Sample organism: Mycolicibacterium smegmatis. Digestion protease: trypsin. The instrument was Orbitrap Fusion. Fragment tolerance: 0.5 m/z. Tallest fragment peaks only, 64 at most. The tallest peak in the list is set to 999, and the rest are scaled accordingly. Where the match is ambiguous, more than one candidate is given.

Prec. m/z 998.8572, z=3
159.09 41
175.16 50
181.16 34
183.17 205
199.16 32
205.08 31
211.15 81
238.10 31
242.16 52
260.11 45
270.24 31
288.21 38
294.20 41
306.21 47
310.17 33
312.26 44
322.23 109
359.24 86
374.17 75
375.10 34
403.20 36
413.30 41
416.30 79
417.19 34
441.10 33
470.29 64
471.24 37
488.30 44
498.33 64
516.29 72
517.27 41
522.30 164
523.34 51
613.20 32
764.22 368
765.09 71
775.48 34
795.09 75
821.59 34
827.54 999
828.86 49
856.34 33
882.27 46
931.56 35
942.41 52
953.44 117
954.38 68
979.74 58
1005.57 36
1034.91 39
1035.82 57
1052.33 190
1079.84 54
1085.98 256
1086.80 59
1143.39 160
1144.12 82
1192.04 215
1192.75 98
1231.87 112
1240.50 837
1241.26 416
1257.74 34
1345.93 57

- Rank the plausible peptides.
  FGTPIPPDTGEIQDLRPLITPVDAEFR
Estimated confidence: 0.99
Alternatives: none

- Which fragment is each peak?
  y22 3+	827.54
y22 2+	1240.50
y13 2+	764.22
y19 2+	1085.98
y21 2+	1192.04
y4	522.30
y20 2+	1143.39
y2	322.23
b5	516.29
b5-H2O	498.33
y4 isotope	523.34
y1	175.16
b3	306.21
b3-H2O	288.21
b4	403.20
y11	1257.74
b2	205.08